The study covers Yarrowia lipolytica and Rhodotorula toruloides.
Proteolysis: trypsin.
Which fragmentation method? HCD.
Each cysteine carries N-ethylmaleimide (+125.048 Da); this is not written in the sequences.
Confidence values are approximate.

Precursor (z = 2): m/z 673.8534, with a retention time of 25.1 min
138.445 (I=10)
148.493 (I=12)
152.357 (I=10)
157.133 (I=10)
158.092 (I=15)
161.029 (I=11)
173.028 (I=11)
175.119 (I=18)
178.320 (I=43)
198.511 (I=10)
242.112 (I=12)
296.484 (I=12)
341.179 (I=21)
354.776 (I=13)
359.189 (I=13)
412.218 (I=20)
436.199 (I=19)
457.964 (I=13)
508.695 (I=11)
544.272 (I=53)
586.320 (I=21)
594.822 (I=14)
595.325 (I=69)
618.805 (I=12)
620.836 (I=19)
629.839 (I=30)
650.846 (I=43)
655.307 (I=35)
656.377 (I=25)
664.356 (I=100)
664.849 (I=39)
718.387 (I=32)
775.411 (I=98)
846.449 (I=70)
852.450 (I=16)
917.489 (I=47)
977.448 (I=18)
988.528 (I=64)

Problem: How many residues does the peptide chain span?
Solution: Length: 15 residues.

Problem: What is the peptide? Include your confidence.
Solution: SATVAAAGGSAVQTR
Est. probability: 99%
Other possibilities: none

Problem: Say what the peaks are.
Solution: 775.411 (y8); 846.449 (y9); 988.528 (y11); 917.489 (y10); 664.849 (prec-H2O++); 718.387 (y7); 341.179 (b4-H2O); 586.320 (y13-NH3++); 412.218 (b5-H2O); 175.119 (y1); 158.092 (y1-NH3); 594.822 (y13++); 359.189 (b4); 242.112 (b3-H2O)

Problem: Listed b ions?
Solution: b4.

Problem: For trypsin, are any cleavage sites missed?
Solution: No missed sites.

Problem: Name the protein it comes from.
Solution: RHTO0S03e12574g1_1 (RHTO0S_03e12574g, A0A061ANJ6, Rhodotorula toruloides), residues 169 to 183; number of other genes with the same peptide: 1.

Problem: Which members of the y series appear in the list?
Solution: y1, y7, y8, y9, y10, y11 and y13.